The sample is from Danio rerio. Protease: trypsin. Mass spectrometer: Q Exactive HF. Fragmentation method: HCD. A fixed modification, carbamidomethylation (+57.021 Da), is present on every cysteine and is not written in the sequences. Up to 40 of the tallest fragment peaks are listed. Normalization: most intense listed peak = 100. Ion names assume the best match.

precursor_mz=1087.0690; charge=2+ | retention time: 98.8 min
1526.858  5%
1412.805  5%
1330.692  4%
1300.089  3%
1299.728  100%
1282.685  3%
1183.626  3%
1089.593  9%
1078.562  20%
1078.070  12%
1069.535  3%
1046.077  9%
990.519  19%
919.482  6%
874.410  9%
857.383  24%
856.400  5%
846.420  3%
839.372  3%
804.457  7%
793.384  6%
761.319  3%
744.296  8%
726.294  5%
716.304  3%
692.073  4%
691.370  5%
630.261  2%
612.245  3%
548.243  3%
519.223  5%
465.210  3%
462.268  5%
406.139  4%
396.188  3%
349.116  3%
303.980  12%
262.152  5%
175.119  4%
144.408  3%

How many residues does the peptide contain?
It contains 21 residues.

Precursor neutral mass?
Computed: 2172.123 Da. Method: (m/z − 1.00728) × 2.

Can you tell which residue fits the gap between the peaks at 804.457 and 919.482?
Between the peaks lies a gap of 115.025, matching aspartate (D), for which the residue mass is 115.027.

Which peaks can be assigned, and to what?
175.119: y1+, 262.152: y2+, 462.268: y4+, 691.370: y6+, 804.457: y7+, 919.482: y8+, 990.519: y9+, 1089.593: y10+, 1299.728: y12+, 1412.805: y13+, 1526.858: y14+, 761.319: b8+, 874.410: b9+, 1183.626: b12+, 396.188: b5-NH3+, 630.261: b7-NH3+, 744.296: b8-NH3+, 856.400: b9-H2O+, 857.383: b9-NH3+, 846.420: a9+, 1078.070: precursor-H2O++, 1078.562: precursor-NH3++, 349.116: int SM(+15.99)N, 406.139: int GSM(+15.99)N

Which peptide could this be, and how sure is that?
QGGLGSM(+15.99)NIPLVADLTQSISR - secure

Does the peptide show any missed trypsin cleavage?
Count: 0.